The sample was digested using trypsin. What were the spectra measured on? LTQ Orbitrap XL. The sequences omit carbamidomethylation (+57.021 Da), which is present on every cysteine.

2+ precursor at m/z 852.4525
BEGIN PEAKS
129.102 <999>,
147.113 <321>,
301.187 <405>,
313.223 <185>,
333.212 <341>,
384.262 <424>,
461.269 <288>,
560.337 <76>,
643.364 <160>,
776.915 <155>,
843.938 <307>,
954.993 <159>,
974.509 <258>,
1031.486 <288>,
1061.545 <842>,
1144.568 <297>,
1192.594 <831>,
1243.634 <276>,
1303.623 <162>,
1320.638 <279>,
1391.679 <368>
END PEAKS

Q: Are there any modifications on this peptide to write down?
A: No.

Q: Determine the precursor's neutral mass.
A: First m/z − 1.00728, then × 2: 1702.890 Da.

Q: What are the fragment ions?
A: 147.113 is y1 +K; 333.212 is y3 +SV; 461.269 is y4 +Q; 560.337 is y5 +V; 974.509 is y9; 1061.545 is y10 +S; 1192.594 is y11 +M; 1320.638 is y12 +Q; 1391.679 is y13 +A; 313.223 is b3 +KAL; 384.262 is b4 +A; 643.364 is b6 +QM; 1031.486 is b10; 1144.568 is b11 +I; 1243.634 is b12 +V; 129.102 is y1-H2O; 1303.623 is y12-NH3; 843.938 is parent-NH3++

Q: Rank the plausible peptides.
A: KALAQMSADDIVQSVK (0.99)